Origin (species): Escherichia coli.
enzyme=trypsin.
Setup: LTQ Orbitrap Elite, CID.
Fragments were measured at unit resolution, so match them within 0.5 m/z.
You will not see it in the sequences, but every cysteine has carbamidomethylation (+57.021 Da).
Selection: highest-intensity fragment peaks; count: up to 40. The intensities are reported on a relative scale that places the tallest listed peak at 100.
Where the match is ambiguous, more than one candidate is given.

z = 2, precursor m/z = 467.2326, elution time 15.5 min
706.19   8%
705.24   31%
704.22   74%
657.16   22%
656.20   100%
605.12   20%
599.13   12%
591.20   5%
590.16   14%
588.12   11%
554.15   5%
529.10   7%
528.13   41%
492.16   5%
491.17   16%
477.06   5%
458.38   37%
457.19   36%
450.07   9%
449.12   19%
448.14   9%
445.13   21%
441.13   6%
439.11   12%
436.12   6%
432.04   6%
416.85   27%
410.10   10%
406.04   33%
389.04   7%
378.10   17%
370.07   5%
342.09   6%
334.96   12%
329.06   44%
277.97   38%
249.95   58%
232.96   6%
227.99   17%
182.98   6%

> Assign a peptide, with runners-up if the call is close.
NYGAAQPGR [0.99]

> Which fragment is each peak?
y3	329.06
y4	457.19
y5	528.13
y6	599.13
y7	656.20
y8^2	410.10
b2	277.97
b3	334.96
b4	406.04
b5	477.06
b6	605.12
y4-H2O	439.11
b4-NH3	389.04
b6-NH3	588.12
a2	249.95
a5	449.12
prec-H2O^2	458.38
y5+i	529.10
y7+i	657.16